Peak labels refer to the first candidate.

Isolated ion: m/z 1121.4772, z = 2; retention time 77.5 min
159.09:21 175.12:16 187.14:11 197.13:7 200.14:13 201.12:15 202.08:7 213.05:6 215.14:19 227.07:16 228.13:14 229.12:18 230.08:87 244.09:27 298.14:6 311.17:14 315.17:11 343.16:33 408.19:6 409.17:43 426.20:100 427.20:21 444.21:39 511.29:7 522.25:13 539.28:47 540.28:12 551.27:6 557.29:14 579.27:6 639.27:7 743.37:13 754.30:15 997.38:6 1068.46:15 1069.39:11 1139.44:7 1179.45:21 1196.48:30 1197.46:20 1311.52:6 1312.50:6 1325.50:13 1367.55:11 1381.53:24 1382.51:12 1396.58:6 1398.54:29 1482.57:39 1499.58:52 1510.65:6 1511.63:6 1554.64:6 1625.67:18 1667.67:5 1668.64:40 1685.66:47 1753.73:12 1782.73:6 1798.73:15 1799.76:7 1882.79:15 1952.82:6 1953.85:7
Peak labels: {"y5": 639.27, "y6": 754.30, "y8": 997.38, "y10": 1196.48, "y12": 1398.54, "y13": 1499.58, "y14": 1685.66, "b2": 230.08, "b3": 343.16, "b4": 444.21, "b5": 557.29, "b6": 743.37, "y10-NH3": 1179.45, "y14-H2O": 1667.67, "y14-NH3": 1668.64, "b2-NH3": 213.05, "b4-H2O": 426.20, "b5-H2O": 539.28, "a2": 202.08, "a3": 315.17, "internal LT-CO": 187.14, "internal LT-H2O": 197.13, "internal NL-CO": 200.14, "internal LT": 215.14, "internal NL": 228.13, "internal QD": 244.09, "W immonium": 159.09}
Suggested sequence: DNLTLWTSDAQQDDQQVEN + a sodium ion in place of a proton (+21.982 Da) (site open) (90%)
From protein: 14-3-3 domain-containing protein (DPMN_189858, A0A9D4IB75)
Species: Dreissena polymorpha

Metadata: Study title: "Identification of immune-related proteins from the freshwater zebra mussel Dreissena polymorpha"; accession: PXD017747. This sample is of Dreissena polymorpha origin. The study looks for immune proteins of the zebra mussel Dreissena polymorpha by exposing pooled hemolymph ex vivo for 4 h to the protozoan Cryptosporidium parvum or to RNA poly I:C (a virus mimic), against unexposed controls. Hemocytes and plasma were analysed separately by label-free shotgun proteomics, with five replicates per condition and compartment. Proteolytic enzyme: trypsin. The instrument in this experiment was Q Exactive HF.